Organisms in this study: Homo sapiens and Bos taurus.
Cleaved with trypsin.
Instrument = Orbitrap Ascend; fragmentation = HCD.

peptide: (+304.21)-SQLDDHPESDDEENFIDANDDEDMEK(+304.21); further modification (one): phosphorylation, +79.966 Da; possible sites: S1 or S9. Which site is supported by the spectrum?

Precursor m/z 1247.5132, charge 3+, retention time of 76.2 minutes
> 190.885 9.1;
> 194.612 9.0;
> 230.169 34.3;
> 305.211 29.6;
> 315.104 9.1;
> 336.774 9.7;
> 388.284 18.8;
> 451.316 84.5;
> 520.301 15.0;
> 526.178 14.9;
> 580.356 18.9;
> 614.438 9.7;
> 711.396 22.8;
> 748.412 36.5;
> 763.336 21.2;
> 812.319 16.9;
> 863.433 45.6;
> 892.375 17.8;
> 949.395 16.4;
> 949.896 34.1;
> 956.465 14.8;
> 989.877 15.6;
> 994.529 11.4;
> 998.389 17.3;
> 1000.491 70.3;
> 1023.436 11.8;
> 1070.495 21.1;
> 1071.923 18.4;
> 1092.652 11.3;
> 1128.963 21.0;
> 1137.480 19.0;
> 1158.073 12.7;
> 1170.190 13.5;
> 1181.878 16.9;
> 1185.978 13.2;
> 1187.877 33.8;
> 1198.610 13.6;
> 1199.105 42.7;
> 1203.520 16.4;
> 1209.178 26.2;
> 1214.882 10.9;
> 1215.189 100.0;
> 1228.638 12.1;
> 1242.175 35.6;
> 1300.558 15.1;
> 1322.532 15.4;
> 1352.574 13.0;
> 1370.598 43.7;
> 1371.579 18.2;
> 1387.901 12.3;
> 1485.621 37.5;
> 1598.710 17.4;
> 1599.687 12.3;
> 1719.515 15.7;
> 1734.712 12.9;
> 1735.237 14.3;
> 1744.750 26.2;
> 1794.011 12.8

Supporting ion data: b4 at 748.412, b5 at 863.433 and b6 at 1000.491. Fit: S9, not S1. Site assignment: S9 ((+304.21)-SQLDDHPES(+79.97)DDEENFIDANDDEDMEK(+304.21)).

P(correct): 99%
Annotation: [(305.21, "cleaved tag"), (451.32, "y1"), (520.30, "b2"), (580.36, "y2"), (711.40, "y3"), (748.41, "b4"), (763.34, "b11-H3PO4++"), (812.32, "b11++"), (863.43, "b5"), (892.38, "b13-H3PO4++"), (949.40, "b14-H3PO4++"), (949.90, "b14-H3PO4++ isotope"), (989.88, "b14-NH3++"), (998.39, "b14++"), (1000.49, "b6"), (1070.50, "y6"), (1071.92, "b15++"), (1185.98, "b17++"), (1352.57, "y9-H2O"), (1370.60, "y9"), (1485.62, "y10"), (1598.71, "y11")]